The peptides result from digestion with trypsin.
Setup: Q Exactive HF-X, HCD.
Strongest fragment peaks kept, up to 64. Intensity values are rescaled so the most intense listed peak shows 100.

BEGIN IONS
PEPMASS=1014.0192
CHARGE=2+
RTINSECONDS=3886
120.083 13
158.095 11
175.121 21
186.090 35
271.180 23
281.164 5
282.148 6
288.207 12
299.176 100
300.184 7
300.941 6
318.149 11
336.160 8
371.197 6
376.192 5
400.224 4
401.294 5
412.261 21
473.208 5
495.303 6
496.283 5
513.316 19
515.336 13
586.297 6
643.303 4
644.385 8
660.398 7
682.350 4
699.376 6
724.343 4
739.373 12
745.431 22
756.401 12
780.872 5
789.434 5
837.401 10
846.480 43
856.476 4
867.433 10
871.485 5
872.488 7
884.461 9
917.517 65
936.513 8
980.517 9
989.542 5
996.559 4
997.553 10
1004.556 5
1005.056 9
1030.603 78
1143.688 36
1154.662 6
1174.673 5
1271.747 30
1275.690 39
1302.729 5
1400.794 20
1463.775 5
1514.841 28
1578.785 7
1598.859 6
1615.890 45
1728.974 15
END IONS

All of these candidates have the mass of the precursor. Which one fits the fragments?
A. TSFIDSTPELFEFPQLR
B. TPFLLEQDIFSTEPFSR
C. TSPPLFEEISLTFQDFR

A.

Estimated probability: 0.99
Fragment ions: 175.121: y1, 288.207: y2, 513.316: y4, 660.398: y5, 789.434: y6, 936.513: y7, 1275.690: y10, 1463.775: y12, 336.160: b3, 158.095: y1-NH3, 271.180: y2-NH3, 318.149: b3-H2O, 120.083: Imm-F